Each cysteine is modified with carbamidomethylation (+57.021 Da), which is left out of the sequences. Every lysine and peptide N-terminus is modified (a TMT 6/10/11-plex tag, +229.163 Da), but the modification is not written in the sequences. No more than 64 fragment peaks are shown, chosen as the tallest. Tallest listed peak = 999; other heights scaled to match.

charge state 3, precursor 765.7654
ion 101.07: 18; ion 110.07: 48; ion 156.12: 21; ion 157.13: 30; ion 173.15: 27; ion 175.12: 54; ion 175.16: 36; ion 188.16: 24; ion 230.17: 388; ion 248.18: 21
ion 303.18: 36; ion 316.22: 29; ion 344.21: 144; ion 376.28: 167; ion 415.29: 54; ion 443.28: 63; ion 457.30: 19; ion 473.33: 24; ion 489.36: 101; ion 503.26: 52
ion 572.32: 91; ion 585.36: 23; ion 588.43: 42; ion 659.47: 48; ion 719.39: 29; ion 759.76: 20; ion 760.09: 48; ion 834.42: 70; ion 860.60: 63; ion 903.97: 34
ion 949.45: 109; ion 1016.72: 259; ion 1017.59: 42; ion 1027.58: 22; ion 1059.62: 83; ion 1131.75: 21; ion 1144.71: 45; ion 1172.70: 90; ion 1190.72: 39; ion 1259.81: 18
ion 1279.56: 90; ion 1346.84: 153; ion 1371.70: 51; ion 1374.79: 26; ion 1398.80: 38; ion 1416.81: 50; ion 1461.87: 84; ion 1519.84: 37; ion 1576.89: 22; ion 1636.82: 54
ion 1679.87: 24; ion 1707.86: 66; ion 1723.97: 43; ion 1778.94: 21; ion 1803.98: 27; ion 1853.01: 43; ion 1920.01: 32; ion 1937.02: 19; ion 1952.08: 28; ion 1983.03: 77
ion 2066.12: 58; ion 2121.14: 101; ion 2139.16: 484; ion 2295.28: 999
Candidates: {"NVEFDDSQDKAVLK": "99%"}
Molecular formula: C93[13C]12H170N21[15N]3O32; Cleavages seen: 13 of 13; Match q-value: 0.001; From protein: Carbonic anhydrase 2 (CA2, P00918); Order not shown by the fragments: none
Peak labels: 101.07 imm Q; 230.17 tag ion; 316.22 a1; 344.21 b1; 376.28 y1; 415.29 a2; 443.28 b2; 489.36 y2; 572.32 b3; 588.43 y3; 659.47 y4; 719.39 b4; 759.76 p-H2O+++; 760.09 p-NH3+++; 834.42 b5; 903.97 b12++; 949.45 b6; 1016.72 y5; 1131.75 y6; 1259.81 y7; 1279.56 b9; 1346.84 y8; 1461.87 y9; 1576.89 y10; 1636.82 b10; 1679.87 a11; 1707.86 b11; 1723.97 y11; 1853.01 y12; 1920.01 b13; 1952.08 y13; 2295.28 p

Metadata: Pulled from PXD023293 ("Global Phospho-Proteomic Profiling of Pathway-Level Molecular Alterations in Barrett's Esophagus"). The sample originates from Homo sapiens. Sample details: material: esophageal biopsy; multiplexed: Barrett's esophagus, paired adjacent normal and non-Barrett's control biopsies. Peptides were produced with trypsin as the protease. These spectra were measured on Q Exactive HF-X. These are deconvoluted peaks, so an ion of higher charge, the precursor included, can appear at its 1+ m/z.